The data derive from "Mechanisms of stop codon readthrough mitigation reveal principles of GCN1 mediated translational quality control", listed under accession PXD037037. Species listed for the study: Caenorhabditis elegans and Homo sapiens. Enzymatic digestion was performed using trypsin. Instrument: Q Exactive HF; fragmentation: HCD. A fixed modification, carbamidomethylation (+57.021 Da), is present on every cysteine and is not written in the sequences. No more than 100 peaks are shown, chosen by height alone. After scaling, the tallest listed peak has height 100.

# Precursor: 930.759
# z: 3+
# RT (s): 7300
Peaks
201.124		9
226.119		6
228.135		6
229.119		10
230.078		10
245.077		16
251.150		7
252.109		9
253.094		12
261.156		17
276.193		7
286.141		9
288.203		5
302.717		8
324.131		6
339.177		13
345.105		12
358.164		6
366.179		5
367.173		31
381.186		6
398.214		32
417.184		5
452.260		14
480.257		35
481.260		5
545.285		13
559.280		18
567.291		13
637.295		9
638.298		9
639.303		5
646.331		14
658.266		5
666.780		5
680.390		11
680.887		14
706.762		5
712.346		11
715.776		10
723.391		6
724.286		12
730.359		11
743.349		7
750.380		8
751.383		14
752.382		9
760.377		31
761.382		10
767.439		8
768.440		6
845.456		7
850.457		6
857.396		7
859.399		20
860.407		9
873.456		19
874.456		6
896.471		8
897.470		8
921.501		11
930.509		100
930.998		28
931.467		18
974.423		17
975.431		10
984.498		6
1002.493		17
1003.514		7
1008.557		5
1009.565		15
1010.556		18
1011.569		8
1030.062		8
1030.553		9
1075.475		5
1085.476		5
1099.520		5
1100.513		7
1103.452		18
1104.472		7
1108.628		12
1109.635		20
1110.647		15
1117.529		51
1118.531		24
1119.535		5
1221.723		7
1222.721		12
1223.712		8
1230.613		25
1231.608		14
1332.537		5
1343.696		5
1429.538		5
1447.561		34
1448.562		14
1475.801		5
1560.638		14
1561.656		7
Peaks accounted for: 261.156: y2, 398.214: y3, 545.285: y4, 646.331: y5, 760.377: y6, 873.456: y7, 1002.493: y8, 1117.529: y9, 1230.613: y10, 1343.696: y11, 367.173: b4, 480.257: b5, 567.291: b6, 730.359: b7, 859.399: b8, 974.423: b9, 1103.452: b10, 1332.537: b12, 666.780: b12 2+, 1447.561: b13, 724.286: b13 2+, 1560.638: b14, 381.186: y3-NH3, 743.349: y6-NH3, 984.498: y8-H2O, 1099.520: y9-H2O, 1100.513: y9-NH3, 712.346: b7-H2O, 658.266: b12-NH3 2+, 1429.538: b13-H2O, 715.776: b13-NH3 2+, 339.177: a4, 452.260: a5, 1075.475: a10, 201.124: internal IS, 228.135: internal IN, 229.119: internal DL, 230.078: internal ND, 245.077: internal ED, 251.150: internal HI, 252.109: internal HN, 345.105: internal NDD, 358.164: internal IDE, 481.260: b5 isotope, 761.382: y6 isotope, 860.407: b8 isotope, 874.456: y7 isotope, 975.431: b9 isotope, 1118.531: y9 isotope, 1119.535: y9 2nd isotope, 1231.608: y10 isotope, 1448.562: b13 isotope
Sequence: ASAHISYEDENDDLIDEINTFHNK (0.99)
Modified residues: none
Molecular formula: C119H176N32O46
Bonds covered: 18 of 23
Protein: Sas10 C-terminal domain-containing protein (CELE_T01B7.5, Q22046)
Protein positions: 8-31
Precursor neutral mass: 2789.255 Da
Order taken from the database: A1-H4, N11-D12, N23-K24